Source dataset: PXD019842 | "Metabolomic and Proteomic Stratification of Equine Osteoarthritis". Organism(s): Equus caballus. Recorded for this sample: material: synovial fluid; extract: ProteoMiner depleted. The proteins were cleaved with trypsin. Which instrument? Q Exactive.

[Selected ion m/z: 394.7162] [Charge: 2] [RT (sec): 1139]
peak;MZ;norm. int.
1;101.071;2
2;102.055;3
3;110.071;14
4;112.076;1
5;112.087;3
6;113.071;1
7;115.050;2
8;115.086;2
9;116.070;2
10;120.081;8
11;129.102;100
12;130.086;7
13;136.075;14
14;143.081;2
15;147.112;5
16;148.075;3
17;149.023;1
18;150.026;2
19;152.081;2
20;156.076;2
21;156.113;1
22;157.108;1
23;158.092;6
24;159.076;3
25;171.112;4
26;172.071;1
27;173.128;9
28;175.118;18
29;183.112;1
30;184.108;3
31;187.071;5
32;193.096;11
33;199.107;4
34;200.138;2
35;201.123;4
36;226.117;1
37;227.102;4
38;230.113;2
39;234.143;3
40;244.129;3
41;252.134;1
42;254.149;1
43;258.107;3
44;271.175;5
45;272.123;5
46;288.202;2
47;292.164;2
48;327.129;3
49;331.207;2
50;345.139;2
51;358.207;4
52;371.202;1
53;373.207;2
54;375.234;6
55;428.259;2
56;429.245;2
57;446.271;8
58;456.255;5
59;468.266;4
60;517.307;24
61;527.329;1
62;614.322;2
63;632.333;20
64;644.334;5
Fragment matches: 175.118 y1+; 288.202 y2+; 375.234 y3+; 446.271 y4+; 517.307 y5+; 632.333 y6+; 272.123 b2+; 157.108 y1-H2O+; 158.092 y1-NH3+; 271.175 y2-NH3+; 358.207 y3-NH3+; 428.259 y4-H2O+; 429.245 y4-NH3+; 129.102 a1+; 244.129 a2+; 115.086 internal-AA-CO; 143.081 internal-AA; 159.076 internal-AS; 173.128 internal-SL-CO; 183.112 internal-SL-H2O; 187.071 internal-DA; 201.123 internal-SL; 230.113 internal-AAS; 258.107 internal-DAA; 345.139 internal-DAAS; 112.087 imm(R-NH3)
Putative peptide: [Carbamidomethyl]-VDAASLR, probable
Elemental formula: C32H57N11O12; Theoretical neutral mass: 787.4188 Da; Precursor mass error: -1.2 ppm; Neutral mass: 787.418 Da; Order not shown by the fragments: none